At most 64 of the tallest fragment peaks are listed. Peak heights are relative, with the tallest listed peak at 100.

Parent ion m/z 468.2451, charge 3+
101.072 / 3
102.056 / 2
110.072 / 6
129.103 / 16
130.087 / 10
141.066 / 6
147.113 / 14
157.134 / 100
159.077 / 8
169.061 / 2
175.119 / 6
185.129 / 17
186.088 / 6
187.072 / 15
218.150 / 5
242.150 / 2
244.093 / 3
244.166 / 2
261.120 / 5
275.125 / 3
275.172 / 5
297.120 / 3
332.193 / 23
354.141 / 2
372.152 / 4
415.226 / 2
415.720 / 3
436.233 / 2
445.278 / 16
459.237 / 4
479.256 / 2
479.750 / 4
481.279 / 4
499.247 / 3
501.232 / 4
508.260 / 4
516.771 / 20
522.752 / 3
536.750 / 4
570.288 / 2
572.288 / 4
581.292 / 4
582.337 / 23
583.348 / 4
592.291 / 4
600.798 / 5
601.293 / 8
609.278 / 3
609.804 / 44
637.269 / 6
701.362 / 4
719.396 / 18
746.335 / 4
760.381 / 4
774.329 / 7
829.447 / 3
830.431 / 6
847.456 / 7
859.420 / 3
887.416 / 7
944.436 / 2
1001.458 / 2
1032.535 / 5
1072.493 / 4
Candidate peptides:
* AIGEGQQHHLGGAK	99%
PTMs: none
Chemical formula: C59H95N21O19
Monoisotopic mass: 1401.7113 Da
Precursor error: +1.5 ppm
Bonds covered: 11 of 13
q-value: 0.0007
Observed mass: 1401.713 Da
Residues whose order the peaks leave open: A1-I2, G5-Q6
Assigned peaks:
- immonium Q, 101.072
- immonium E, 102.056
- immonium H, 110.072
- y1-H2O, 129.103
- y1-NH3, 130.087
- y1, 147.113
- a2, 157.134
- internal GE-CO, 159.077
- internal GE-H2O, 169.061
- b2, 185.129
- internal GQ, 186.088
- internal GE, 187.072
- y2, 218.150
- b3, 242.150
- internal GEG, 244.093
- internal HH, 275.125
- y3, 275.172
- y4, 332.193
- internal GEGQ, 372.152
- y8-NH3 2+, 415.720
- y5, 445.278
- y9-NH3 2+, 479.750
- y10-NH3 2+, 508.260
- y10 2+, 516.771
- y11-H2O 2+, 572.288
- y11 2+, 581.292
- y6, 582.337
- y12-H2O 2+, 600.798
- y12-NH3 2+, 601.293
- y12 2+, 609.804
- y7, 719.396
- y8-NH3, 830.431
- y8, 847.456
- y10, 1032.535

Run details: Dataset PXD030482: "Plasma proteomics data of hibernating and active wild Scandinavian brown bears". The sample derives from Ursus arctos arctos. Enzymatic digestion was performed using trypsin. Fragment spectra were generated by HCD and measured on Q Exactive HF.